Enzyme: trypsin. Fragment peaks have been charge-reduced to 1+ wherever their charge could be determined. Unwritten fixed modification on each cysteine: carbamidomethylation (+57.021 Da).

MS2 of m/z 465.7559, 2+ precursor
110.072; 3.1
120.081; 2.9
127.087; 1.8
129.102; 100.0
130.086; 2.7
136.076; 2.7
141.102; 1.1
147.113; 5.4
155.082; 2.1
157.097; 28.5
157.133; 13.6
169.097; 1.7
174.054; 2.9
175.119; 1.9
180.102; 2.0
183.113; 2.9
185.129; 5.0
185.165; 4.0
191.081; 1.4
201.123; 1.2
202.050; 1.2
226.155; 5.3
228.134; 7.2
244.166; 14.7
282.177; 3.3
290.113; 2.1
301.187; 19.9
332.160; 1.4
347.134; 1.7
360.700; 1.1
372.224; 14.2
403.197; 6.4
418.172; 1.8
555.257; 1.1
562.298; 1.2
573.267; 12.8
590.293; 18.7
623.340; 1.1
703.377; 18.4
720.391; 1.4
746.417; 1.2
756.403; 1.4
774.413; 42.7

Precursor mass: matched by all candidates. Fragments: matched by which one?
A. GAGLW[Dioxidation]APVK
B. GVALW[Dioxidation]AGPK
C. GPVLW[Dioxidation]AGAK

Which one? B, GVALW[Dioxidation]AGPK. Matched b and y ions: 1 for A, 9 for B and 2 for C.

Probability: 0.90
Assignments:
- y1+, 147.11
- y2+, 244.17
- y3+, 301.19
- y4+, 372.22
- y5+, 590.29
- y6+, 703.38
- y7+, 774.41
- b2+, 157.10
- b3+, 228.13
- y1-NH3+, 130.09
- y2-H2O+, 226.16
- y5-NH3+, 573.27
- a2+, 129.10
- internal GP-CO, 127.09
- internal GP, 155.08
- internal AL-CO, 157.13
- internal AL, 185.13
- internal W[Dioxidation]A, 290.11
- internal LW[Dioxidation], 332.16
- internal W[Dioxidation]AG, 347.13
- internal ALW[Dioxidation], 403.20